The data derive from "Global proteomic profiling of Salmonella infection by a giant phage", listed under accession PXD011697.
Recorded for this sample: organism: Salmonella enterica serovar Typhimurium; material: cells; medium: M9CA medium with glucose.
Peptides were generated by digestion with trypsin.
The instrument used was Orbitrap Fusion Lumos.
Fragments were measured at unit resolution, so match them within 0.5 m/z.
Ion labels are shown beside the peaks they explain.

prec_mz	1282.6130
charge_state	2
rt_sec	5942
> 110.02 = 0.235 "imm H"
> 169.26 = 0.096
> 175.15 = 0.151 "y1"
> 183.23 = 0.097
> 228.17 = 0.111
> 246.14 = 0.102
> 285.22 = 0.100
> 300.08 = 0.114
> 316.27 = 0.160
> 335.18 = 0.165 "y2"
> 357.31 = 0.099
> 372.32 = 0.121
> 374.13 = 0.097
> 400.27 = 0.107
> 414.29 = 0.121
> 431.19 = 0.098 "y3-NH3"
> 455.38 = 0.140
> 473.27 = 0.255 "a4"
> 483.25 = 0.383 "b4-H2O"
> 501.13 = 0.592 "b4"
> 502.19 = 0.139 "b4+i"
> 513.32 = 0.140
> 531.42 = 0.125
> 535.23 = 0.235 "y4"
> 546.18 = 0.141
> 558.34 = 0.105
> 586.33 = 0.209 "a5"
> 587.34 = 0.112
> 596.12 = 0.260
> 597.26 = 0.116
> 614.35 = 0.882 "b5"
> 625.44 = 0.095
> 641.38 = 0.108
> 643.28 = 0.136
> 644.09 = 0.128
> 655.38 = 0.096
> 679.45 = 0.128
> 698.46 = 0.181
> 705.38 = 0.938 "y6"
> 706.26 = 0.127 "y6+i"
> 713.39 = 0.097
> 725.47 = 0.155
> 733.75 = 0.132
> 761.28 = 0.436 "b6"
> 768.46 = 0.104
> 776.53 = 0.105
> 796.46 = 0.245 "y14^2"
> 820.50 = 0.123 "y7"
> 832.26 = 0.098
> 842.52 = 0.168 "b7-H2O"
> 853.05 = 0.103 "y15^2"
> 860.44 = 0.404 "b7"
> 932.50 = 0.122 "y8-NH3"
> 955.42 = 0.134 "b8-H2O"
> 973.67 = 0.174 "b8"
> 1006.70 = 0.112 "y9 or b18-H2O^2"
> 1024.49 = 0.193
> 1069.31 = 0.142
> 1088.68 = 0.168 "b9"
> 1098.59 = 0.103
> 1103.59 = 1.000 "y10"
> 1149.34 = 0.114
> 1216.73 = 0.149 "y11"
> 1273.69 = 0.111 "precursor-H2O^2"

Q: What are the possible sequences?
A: ESFHLM(ox)VLDLM(ox)LPGEDGLSIC(cam)R (confidence 99%)

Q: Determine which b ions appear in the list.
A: b4, b5, b6, b7, b8 and b9.

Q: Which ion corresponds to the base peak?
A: m/z 1103.59 is identified as y10, representing the last 10 residues (PGEDGLSICR), charge 1+.

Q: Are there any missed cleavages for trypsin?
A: None.

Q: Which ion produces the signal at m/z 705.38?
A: m/z 705.38: y6, the last 6 residues (GLSICR), charge 1+.